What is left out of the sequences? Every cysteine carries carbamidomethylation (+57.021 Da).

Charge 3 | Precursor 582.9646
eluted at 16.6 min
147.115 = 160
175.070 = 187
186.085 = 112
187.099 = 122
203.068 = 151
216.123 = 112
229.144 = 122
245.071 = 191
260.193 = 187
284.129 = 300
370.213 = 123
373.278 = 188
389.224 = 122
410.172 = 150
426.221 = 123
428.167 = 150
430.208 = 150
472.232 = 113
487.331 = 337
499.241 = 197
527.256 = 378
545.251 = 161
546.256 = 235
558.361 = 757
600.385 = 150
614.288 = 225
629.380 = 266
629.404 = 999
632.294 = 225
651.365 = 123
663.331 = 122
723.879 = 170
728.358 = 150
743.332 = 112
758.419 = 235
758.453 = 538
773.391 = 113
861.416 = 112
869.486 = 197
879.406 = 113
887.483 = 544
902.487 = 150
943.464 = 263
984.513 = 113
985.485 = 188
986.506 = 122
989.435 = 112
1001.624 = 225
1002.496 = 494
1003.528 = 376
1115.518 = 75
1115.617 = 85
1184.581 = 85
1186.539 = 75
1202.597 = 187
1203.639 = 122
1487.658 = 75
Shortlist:
1. DSVSGVSLDEEAANLIK	99%
Calculated mass: 1745.8683 Da | Error: +2.1 ppm | Matched intensity: 54% | Bond coverage: 12 of 16 | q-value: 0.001 | Precursor neutral mass: 1745.872 Da | Residues the ladder does not order: D1-S2, V3-V6
Fragment annotation:
y1: 147.115
y2: 260.193
y3: 373.278
y4: 487.331
y5: 558.361
y6: 629.404
y7: 758.453
y8: 887.483
y9: 1002.496
b2: 203.068
b6: 545.251
b7: 632.294
b10: 989.435
b15: 1487.658
y8-H2O: 869.486
y9-H2O: 984.513
y9-NH3: 985.485
b3-H2O: 284.129
b6-H2O: 527.256
b7-H2O: 614.288
a2: 175.070

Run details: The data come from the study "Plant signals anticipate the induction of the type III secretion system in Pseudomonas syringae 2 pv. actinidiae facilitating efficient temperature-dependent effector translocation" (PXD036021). The analysed material came from Pseudomonas syringae. Secretome of Pseudomonas syringae pv. actinidiae biovar 3 was compared after 24 h in hrp-inducing minimal medium with or without kiwifruit or tomato leaf extract. The study asks how plant signals and temperature affect type III secretion and protein secretion. Sample details: material: culture supernatant (secretome); medium: hrp-inducing minimal medium (HIM). Protein digestion was performed with trypsin. The instrument was TripleTOF 5600.